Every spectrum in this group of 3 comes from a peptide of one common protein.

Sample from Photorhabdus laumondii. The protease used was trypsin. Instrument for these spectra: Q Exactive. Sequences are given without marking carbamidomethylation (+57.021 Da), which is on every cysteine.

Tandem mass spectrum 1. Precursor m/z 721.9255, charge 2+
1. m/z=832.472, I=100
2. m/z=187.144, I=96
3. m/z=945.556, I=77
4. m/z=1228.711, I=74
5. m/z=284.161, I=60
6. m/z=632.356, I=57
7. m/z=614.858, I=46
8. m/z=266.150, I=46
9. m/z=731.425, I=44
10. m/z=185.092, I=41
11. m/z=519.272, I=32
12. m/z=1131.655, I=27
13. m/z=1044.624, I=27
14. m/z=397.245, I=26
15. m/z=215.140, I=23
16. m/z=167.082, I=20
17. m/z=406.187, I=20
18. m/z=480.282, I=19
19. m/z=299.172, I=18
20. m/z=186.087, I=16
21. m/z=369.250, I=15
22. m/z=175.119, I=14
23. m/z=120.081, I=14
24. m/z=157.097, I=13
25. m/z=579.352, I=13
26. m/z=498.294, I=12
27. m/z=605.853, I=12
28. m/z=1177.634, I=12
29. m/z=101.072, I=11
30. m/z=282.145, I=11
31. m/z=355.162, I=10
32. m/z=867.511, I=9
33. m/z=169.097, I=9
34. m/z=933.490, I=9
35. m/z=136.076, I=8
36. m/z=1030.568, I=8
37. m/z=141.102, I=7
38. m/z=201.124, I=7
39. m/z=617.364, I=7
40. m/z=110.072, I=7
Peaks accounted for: 157.097 -> int PS-CO, 167.082 -> int PS-H2O, 175.119 -> y(1)+, 185.092 -> int PS, 187.144 -> a(2)+, 201.124 -> int TV, 215.140 -> b(2)+, 266.150 -> int PSV-H2O, 284.161 -> int PSV, 397.245 -> int IPSV, 406.187 -> y(3)+, 480.282 -> b(5)-H2O+, 498.294 -> b(5)+, 519.272 -> y(4)+, 605.853 -> y(11)-H2O++, 614.858 -> y(11)++, 632.356 -> y(5)+, 731.425 -> y(6)+, 832.472 -> y(7)+, 945.556 -> y(8)+, 1044.624 -> y(9)+, 1131.655 -> y(10)+, 1228.711 -> y(11)+
Candidates: {"TIPSVLTVLLCAR": "99%"}
Probable second peptide in the scan: QGLPAADFSVFYHLLSIER (3+), giving 186.087 -> b(2)+, 299.172 -> b(3)+, 617.364 -> y(5)+, 867.511 -> y(7)+, 1030.568 -> y(8)+, 1177.634 -> y(9)+

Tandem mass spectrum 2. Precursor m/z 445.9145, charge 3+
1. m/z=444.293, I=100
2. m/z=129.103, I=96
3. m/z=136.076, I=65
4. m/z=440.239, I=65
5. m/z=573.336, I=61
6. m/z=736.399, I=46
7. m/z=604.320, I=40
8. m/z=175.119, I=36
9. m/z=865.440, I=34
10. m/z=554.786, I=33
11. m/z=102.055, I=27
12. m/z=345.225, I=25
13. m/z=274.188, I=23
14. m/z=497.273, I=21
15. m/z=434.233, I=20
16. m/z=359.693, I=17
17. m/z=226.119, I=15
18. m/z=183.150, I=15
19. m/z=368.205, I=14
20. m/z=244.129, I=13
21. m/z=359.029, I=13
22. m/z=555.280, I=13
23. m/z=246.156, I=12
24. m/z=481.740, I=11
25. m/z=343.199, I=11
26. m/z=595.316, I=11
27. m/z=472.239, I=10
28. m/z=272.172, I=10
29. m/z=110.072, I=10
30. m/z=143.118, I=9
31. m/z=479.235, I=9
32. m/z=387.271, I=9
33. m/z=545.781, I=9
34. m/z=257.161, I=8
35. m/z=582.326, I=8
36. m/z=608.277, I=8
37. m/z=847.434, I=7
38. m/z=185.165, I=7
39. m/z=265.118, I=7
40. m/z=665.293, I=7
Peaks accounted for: 102.055 -> immonium E, 136.076 -> immonium Y, 175.119 -> y(1)+, 244.129 -> int DK, 257.161 -> y(2)-NH3+, 274.188 -> y(2)+, 343.199 -> b(3)+, 387.271 -> y(3)+, 440.239 -> precursor-NH3+++, 444.293 -> y(4)+, 472.239 -> int VDKE, 497.273 -> y(8)++, 545.781 -> y(9)-H2O++, 554.786 -> y(9)++, 555.280 -> y(9)++ isotope, 573.336 -> y(5)+, 582.326 -> b(5)-H2O+, 595.316 -> y(10)-H2O++, 604.320 -> y(10)++, 736.399 -> y(6)+, 847.434 -> y(7)-H2O+, 865.440 -> y(7)+
Candidates: {"KVDKEYEGIVR": "99%"}

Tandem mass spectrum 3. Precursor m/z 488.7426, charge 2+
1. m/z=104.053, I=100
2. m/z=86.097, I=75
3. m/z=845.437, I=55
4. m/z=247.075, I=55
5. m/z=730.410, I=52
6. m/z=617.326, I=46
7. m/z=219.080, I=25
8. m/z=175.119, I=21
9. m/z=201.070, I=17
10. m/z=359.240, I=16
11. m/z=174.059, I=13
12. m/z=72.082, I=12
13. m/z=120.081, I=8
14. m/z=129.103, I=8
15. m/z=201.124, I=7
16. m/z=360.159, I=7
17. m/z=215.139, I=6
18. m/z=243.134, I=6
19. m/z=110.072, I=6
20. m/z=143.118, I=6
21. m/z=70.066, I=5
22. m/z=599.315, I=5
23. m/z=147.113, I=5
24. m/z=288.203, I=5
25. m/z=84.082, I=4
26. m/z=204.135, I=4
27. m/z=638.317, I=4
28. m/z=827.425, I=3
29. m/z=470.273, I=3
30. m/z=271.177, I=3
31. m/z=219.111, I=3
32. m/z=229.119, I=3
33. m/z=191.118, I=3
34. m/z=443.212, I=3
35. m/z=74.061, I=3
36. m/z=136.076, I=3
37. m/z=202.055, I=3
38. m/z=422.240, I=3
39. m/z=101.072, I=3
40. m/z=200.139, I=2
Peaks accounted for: 86.097 -> immonium L/I, 104.053 -> immonium M, 175.119 -> y(1)+, 201.124 -> int DL-CO, 215.139 -> int LE-CO, 219.080 -> a(2)+, 229.119 -> int DL, 243.134 -> int LE, 247.075 -> b(2)+, 271.177 -> y(2)-NH3+, 288.203 -> y(2)+, 359.240 -> y(3)+, 360.159 -> b(3)+, 443.212 -> int LEEA, 470.273 -> y(4)-H2O+, 599.315 -> y(5)-H2O+, 617.326 -> y(5)+, 730.410 -> y(6)+, 827.425 -> y(7)-H2O+, 845.437 -> y(7)+
Candidates: {"MDLEEAIR": "99%"}

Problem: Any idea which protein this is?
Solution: Phosphate-specific transport system accessory protein PhoU (phoU, A0A6L9JN68).

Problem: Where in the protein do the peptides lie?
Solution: MDLEEAIR (149-156), KVDKEYEGIVR (163-173), TIPSVLTVLLCAR (185-197).

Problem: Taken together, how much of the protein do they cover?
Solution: Of 239 residues, they cover 32 (13%).